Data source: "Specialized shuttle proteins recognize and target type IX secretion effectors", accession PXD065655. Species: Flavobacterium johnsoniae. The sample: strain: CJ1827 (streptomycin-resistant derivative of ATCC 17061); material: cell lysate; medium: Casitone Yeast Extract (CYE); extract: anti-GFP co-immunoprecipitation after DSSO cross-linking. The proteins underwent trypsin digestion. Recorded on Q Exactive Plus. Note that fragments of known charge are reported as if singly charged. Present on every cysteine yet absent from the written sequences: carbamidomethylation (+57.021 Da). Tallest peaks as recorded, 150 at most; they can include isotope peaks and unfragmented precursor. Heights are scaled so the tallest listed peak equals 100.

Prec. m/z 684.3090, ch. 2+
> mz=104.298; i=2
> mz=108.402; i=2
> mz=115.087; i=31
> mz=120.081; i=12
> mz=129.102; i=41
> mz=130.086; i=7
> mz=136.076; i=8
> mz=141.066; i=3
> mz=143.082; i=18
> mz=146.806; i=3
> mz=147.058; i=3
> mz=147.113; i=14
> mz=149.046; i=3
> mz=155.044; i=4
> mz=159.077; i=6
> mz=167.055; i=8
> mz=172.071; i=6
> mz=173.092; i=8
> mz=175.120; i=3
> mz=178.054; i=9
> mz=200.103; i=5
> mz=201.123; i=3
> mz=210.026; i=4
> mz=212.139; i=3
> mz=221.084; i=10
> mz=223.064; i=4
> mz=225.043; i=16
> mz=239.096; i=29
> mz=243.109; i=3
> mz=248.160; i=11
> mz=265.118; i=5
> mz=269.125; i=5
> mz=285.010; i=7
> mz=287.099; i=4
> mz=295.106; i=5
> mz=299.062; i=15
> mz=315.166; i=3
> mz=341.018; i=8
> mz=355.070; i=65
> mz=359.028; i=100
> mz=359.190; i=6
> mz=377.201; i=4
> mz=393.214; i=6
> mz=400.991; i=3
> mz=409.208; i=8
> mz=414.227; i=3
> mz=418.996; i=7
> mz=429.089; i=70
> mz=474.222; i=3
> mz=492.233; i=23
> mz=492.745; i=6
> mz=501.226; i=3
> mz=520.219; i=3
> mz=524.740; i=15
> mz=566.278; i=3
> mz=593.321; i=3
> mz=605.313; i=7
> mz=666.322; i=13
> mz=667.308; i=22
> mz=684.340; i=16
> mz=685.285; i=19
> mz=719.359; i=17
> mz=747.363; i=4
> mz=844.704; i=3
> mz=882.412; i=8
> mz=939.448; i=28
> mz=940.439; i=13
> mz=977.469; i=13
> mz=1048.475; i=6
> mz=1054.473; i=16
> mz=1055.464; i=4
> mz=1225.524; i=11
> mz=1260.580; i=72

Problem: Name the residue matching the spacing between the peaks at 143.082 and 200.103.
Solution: The spacing of 57.021 matches glycine (G), whose residue mass is 57.021.

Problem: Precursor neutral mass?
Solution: The m/z less the proton mass (1.00728), all multiplied by 2, is 1366.603 Da.

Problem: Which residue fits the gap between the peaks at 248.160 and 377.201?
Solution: Gap of 129.041 observed, consistent with residue mass 129.043 for glutamate (E).

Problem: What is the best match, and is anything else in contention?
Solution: AAGNDGYNIDETK, 99%

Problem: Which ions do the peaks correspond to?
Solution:
ion	m/z
a2	115.087
y1-H2O	129.102
y1-NH3	130.086
Imm-Y	136.076
b2	143.082
y1	147.113
b3	200.103
int AGN	243.109
y2	248.160
int GND	287.099
y3-H2O	359.190
y3	377.201
y4-H2O	474.222
y4	492.233
y5	605.313
y6	719.359
y7	882.412
y8	939.448
y9	1054.473
y11	1225.524